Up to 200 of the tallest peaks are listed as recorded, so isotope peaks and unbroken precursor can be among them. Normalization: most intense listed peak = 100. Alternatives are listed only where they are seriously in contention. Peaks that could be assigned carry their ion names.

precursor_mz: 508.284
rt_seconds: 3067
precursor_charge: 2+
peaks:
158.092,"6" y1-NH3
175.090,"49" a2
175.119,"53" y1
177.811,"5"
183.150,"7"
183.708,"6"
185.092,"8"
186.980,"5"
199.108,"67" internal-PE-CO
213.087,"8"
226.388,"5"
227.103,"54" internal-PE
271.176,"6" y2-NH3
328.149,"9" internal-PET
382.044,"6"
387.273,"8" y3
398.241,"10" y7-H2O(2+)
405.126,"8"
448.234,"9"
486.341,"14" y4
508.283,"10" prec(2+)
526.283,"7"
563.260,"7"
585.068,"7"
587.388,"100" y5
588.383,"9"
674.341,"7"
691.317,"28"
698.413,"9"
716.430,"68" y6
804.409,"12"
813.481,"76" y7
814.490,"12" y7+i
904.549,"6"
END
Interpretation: AMPETVVIR, very high
Modifications: none | Formula: C44H78N12O13S | Calculated monoisotopic mass: 1014.5532 Da | Intensity explained: 77% | Backbone bonds with an ion: 6 of 8 | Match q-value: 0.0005 | Protein: Ankyrin-1 (ANK1, P16157) | Organism: Homo sapiens | Measured neutral mass: 1014.553 Da | Residues the ladder does not order: A1-M2, V7-I8

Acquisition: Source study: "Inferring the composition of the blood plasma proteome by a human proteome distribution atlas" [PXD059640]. Origin (species): Homo sapiens. Digest: trypsin. The fragmentation method was HCD, and the measurements were made on Q Exactive.